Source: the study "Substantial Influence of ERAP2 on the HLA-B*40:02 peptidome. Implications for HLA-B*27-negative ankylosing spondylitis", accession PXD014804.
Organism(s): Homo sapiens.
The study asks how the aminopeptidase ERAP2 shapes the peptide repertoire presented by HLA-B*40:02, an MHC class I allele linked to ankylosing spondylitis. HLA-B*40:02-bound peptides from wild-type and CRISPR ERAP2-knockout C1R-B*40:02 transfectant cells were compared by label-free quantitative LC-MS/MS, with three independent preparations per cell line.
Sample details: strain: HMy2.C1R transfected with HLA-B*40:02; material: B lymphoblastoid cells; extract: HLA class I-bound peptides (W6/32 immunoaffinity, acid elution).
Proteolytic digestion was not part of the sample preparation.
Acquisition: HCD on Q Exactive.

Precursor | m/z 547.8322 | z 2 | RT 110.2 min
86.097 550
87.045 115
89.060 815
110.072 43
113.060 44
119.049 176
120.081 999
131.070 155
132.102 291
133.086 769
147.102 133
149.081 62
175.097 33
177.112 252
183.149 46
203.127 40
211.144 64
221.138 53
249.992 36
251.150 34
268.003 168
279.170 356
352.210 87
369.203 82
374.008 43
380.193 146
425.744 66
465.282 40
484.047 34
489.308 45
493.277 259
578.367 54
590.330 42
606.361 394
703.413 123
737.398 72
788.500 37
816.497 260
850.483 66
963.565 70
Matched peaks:
| m/z | ion |
|---|---|
| 132.102 | y(1) +L |
| 279.170 | y(2) +F |
| 489.308 | y(4) +PL |
| 380.193 | b(3) +IEH |
| 493.277 | b(4) +L |
| 606.361 | b(5) +L |
| 703.413 | b(6) +P |
| 352.210 | b(6) 2+ |
| 816.497 | b(7) +L |
| 963.565 | b(8) +F |
| 465.282 | a(4) |
| 578.367 | a(5) |
| 788.500 | a(7) |
| 183.149 | internal LP-CO |
| 211.144 | internal LP |
| 251.150 | internal HL |
| 86.097 | L/I immonium |
| 110.072 | H immonium |
| 120.081 | F immonium |
Putative peptide: IEHLLPLFL
Posterior probability: 99%
Monoisotopic mass: 1093.6536 Da
Precursor error: -3.4 ppm
Share of listed intensity explained: 54%
Backbone bonds with an ion: 6 of 8
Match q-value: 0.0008
Observed mass: 1093.650 Da
Order not shown by the fragments: I1-H3